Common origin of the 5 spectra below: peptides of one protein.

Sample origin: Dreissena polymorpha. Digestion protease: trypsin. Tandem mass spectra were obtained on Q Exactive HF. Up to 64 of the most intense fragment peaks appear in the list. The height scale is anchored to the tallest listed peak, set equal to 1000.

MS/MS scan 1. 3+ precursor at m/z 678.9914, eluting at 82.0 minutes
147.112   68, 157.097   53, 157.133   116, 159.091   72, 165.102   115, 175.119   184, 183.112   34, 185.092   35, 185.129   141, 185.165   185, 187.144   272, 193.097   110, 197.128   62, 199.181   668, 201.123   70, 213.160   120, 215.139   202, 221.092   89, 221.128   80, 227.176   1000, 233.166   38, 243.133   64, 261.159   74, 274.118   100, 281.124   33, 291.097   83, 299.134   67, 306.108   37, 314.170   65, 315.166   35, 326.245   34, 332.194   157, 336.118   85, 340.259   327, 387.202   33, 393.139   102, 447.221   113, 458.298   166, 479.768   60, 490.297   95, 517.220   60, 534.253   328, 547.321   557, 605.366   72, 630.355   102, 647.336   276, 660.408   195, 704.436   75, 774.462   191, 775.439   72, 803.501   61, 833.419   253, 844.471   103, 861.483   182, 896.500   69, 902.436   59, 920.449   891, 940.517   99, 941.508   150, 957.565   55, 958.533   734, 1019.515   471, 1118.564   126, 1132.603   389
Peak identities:
175.119	y1
281.124	int(PSN-H2O)
299.134	int(PSN)
315.166	int(SNL)
336.118	b3
393.139	b4
479.768	y9^2
490.297	y4
547.321	y5
660.408	y6
774.462	y7
861.483	y8
940.517	y9-H2O
941.508	y9-NH3
958.533	y9
1118.564	y10
Call: DGYGYLTFC[Carbamidomethyl]PSNLGTTLR
ID confidence: almost certain, 99%
Another precursor seems to contribute: LLLVSWISDNAK (2+, m/z 679.89): y1 147.112, b2 227.176, y3 332.194, b3 340.259, y4 447.221, y5 534.253, y6 647.336, y7 833.419, y8 920.449, y9 1019.515, y10 1132.603

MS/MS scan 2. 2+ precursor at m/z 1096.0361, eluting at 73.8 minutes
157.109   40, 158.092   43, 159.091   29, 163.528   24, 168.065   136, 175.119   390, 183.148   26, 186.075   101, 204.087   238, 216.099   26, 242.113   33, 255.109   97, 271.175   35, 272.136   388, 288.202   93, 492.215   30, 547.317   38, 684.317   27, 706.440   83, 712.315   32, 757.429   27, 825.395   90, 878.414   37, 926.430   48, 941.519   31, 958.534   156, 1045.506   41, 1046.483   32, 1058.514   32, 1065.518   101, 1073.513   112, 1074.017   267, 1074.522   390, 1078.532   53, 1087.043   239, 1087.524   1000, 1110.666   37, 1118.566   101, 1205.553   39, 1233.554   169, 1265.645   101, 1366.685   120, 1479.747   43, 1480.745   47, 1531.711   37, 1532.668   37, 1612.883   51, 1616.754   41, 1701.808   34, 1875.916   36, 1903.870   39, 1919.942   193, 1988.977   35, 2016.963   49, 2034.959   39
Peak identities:
157.109	y1-H2O
158.092	y1-NH3
175.119	y1
255.109	b2-NH3
271.175	y2-NH3
272.136	b2
288.202	y2
492.215	b4
547.317	y5
712.315	b6
757.429	y7-NH3
825.395	b7
926.430	b8
941.519	y9-NH3
958.534	y9
1045.506	a9
1073.513	b9
1087.043	precursor-H2O^2
1087.524	precursor-NH3^2
1118.566	y10
1233.554	b10
1265.645	y11
1366.685	y12
1479.747	y13
1480.745	y13 13C
1903.870	b17
1919.942	y17
2016.963	b18
2034.959	y18
Call: RDGYGYLTFC[Carbamidomethyl]PSNLGTTLR
ID confidence: almost certain, 99%

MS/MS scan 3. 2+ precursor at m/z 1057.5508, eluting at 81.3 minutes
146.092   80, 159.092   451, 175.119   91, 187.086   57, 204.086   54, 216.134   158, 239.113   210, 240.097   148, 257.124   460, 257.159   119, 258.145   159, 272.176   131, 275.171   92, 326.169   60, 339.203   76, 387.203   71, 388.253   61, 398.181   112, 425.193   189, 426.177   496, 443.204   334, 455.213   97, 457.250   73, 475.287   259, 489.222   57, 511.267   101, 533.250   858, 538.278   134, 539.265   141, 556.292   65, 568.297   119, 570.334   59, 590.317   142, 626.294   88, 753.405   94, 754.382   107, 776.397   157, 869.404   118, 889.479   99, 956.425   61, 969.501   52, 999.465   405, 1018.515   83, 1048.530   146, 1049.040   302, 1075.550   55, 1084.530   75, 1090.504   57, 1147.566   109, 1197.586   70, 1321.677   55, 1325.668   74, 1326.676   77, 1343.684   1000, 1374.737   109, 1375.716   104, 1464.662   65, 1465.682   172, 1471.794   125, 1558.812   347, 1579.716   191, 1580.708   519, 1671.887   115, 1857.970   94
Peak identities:
159.092	imm. W
216.134	int(SK)
239.113	b2-H2O
240.097	b2-NH3
257.124	b2
257.159	y2-H2O
258.145	y2-NH3
275.171	y2
326.169	int(PVE)
387.203	int(WIS)
388.253	y3
425.193	b3-H2O
426.177	b3-NH3
443.204	b3
455.213	int(PVEE)
475.287	y4
538.278	b4-H2O
539.265	b4-NH3
556.292	b4
568.297	int(PVEEL)
590.317	y5
626.294	b5-NH3
753.405	b6-H2O
754.382	b6-NH3
776.397	y6
889.479	y7
1018.515	y8
1048.530	precursor-H2O^2
1049.040	precursor-NH3^2
1147.566	y9
1321.677	b11-NH3
1325.668	y11-H2O
1326.676	y11-NH3
1343.684	y11
1471.794	y12
1558.812	y13
1671.887	y14
1857.970	y15
Call: QQWISKPVEELWDSLQK
ID confidence: almost certain, 99%

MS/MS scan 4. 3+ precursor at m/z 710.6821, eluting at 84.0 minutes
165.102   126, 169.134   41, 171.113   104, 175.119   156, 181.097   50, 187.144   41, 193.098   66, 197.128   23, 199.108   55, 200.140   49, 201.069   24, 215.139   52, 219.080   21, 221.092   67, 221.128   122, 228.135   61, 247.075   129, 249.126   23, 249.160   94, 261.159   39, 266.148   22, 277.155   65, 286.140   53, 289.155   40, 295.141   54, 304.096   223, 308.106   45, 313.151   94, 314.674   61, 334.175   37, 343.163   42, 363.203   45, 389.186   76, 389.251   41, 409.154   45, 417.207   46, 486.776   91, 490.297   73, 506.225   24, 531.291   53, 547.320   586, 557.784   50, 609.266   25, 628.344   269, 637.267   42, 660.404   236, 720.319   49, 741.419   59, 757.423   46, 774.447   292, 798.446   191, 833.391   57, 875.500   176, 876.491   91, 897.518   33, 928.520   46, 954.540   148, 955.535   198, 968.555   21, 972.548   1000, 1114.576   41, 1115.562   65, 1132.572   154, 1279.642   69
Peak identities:
171.113	int(GL)
175.119	y1
181.097	int(PT-H2O)
187.144	int(LT-CO)
193.098	int(GY-CO)
197.128	int(LT-H2O)
199.108	int(PT)
200.140	int(NL-CO)
215.139	int(LT)
219.080	a2
221.092	int(GY)
221.128	int(TF-CO)
228.135	int(NL)
247.075	b2
249.126	int(TF)
249.160	int(YL-CO)
277.155	int(YL)
286.140	int(DGL)
295.141	int(PTN-H2O)
304.096	b3
308.106	int(FC[Carbamidomethyl])
313.151	int(PTN)
334.175	int(LGY)
343.163	int(DGLG)
389.251	y3
409.154	int(TFC[Carbamidomethyl])
486.776	y9^2
490.297	y4
547.320	y5
557.784	y10-H2O^2
609.266	a6
637.267	b6
660.404	y6
757.423	y7-NH3
774.447	y7
833.391	b8-H2O
875.500	y8
954.540	y9-H2O
972.548	y9
1114.576	y10-H2O
1115.562	y10-NH3
1132.572	y10
1279.642	y11
Call: MDGLGYLTFC[Carbamidomethyl]PTNLGTTLR
ID confidence: almost certain, 99%

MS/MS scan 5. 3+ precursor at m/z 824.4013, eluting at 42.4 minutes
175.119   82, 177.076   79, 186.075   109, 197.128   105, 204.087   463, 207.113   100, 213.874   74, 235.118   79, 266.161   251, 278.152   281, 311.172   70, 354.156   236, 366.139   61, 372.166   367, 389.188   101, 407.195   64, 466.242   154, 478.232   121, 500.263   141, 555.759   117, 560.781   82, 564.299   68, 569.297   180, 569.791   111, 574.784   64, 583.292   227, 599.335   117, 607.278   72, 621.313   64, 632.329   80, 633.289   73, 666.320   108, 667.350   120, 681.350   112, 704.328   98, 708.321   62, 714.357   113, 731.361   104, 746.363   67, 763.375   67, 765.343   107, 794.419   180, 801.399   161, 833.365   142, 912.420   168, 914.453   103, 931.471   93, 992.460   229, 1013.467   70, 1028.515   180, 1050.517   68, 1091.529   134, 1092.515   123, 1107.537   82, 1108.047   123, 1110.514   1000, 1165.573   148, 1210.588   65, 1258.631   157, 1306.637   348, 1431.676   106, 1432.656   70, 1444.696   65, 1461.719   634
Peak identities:
197.128	int(PV)
207.113	a2
235.118	int(HP)
266.161	int(HK)
278.152	y2
354.156	b3-H2O
372.166	b3
389.188	y3-H2O
407.195	y3
478.232	y4
500.263	b4
555.759	y10^2
574.784	b10-NH3^2
583.292	b10^2
599.335	b5
607.278	y5
633.289	int(PTFGTE)
681.350	b12^2
708.321	y6
714.357	b6
765.343	y7
912.420	y8
1013.467	y9
1028.515	b9
1050.517	y19^2
1092.515	y10-H2O
1110.514	y10
1165.573	b10
1306.637	y12
Call: AYHKVDSINHPVPTFGTEAEMK
ID confidence: highly likely, 90%

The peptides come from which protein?
Arginine kinase (DPMN_045310, A0A9D4I1A3).

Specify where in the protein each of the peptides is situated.
QQWISKPVEELWDSLQK (51-67), MDGLGYLTFCPTNLGTTLR (315-333), AYHKVDSINHPVPTFGTEAEMK (493-514), RDGYGYLTFCPSNLGTTLR (668-686), DGYGYLTFCPSNLGTTLR (669-686).

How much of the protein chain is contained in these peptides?
Coverage: 77 of 765 residues, 10%.